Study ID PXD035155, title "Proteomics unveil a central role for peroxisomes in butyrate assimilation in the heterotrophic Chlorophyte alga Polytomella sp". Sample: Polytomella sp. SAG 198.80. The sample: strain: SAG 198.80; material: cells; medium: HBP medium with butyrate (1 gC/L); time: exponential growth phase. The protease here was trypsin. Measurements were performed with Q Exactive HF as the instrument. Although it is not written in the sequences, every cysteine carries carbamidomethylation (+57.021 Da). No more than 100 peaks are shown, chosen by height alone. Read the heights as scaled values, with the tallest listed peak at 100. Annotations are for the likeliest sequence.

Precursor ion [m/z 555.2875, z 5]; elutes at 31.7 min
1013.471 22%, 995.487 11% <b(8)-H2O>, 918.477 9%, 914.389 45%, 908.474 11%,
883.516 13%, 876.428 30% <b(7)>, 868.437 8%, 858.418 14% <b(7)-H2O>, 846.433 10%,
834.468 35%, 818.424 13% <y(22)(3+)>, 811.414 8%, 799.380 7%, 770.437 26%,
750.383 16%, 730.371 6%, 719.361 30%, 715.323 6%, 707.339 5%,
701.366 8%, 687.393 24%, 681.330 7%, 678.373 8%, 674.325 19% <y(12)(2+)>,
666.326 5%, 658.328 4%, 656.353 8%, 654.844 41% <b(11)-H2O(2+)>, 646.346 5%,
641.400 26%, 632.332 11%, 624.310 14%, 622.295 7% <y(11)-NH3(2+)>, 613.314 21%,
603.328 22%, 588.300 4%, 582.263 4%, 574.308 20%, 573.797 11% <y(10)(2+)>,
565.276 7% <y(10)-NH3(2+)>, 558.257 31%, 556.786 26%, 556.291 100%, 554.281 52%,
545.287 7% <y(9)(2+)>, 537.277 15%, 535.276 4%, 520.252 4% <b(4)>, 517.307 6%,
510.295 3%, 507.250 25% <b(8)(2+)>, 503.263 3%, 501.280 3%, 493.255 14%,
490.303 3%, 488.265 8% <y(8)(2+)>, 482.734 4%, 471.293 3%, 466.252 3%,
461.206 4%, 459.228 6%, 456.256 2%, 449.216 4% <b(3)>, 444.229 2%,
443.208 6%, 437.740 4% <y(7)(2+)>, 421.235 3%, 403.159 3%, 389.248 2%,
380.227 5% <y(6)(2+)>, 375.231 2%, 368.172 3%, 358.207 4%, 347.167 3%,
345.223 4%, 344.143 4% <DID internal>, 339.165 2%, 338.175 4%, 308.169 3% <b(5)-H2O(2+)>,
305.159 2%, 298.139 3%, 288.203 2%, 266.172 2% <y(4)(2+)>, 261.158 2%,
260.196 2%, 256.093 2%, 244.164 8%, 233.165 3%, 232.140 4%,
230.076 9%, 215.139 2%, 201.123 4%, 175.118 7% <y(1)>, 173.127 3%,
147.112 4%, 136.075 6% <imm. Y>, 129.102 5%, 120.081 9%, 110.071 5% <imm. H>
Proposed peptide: RYEALGWHVLTVSNGNTDIDSIRR
Confidence: 99%
PTMs: none; Molecular formula: C120H190N38O38; Theoretical neutral mass: 2771.4103 Da; Precursor mass error: -3.3 ppm; Matched intensity: 22%; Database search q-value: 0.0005; From protein: Transketolase (PPAR00522_LOCUS13317, A0A7S0V5K1); Residues: 259-282; Measured neutral mass: 2771.401 Da; Stretches of unproven order: R1-Y2, L5-W7, V9-V12, S13-N14, I19-D20, S21-R23